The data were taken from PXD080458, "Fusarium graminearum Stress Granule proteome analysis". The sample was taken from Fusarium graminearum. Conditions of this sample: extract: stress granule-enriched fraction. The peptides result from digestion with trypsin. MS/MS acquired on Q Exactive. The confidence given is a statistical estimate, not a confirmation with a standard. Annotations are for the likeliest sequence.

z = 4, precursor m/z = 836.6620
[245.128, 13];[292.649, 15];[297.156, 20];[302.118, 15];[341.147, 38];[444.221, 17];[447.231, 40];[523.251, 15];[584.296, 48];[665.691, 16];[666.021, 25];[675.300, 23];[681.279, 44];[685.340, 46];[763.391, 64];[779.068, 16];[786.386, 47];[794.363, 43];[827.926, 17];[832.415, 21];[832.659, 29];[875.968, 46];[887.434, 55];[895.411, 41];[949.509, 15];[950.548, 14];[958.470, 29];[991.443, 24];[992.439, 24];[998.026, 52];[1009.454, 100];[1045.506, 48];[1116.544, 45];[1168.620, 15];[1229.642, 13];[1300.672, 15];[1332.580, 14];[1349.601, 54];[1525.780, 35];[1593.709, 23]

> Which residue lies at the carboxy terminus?
The residue is arginine (R).

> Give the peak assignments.
447.231  y4
584.296  y5 +H
292.649  y5(2+)
685.340  y6 +T
786.386  y7 +T
887.434  y8 +T
444.221  y8(2+)
958.470  y9 +A
1045.506  y10 +S
523.251  y10(2+)
1116.544  y11 +A
1229.642  y12 +L
1300.672  y13 +A
1525.780  y15 +PQ
763.391  y15(2+)
875.968  y17(2+) +PK
949.509  y18(2+) +F
998.026  y19(2+) +P
665.691  y19(3+)
779.068  y22(3+) +PNE
302.118  b2 +[+42.0106]-MQ
681.279  b5 +QNH
341.147  b5(2+)
794.363  b6 +I
895.411  b7 +T
1009.454  b8 +N
1349.601  b11 +PNE
675.300  b11(2+)
1593.709  b13 +PF
991.443  b8-H2O
992.439  b8-NH3
1332.580  b11-NH3
832.415  parent-NH3(4+)
245.128  int. PF
297.156  int. PQA
666.021  y19(3+) isotope
832.659  parent-NH3(4+) isotope

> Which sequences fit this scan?
1. [+42.0106]-MQQNHITNPNEPFPKPQALASATTTHSQGR	99%

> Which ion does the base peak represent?
Identity of m/z 1009.454: b8 - the first 8 residues (MQQNHITN), charge 1+.

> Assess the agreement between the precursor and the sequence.
That is an error of +0.8 ppm, since the calculated m/z is 836.6614.

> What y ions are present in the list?
y4, y5, y6, y7, y8, y9, y10, y11, y12, y13, y15, y17, y18, y19 and y22.

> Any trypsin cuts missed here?
Missed cleavages: none.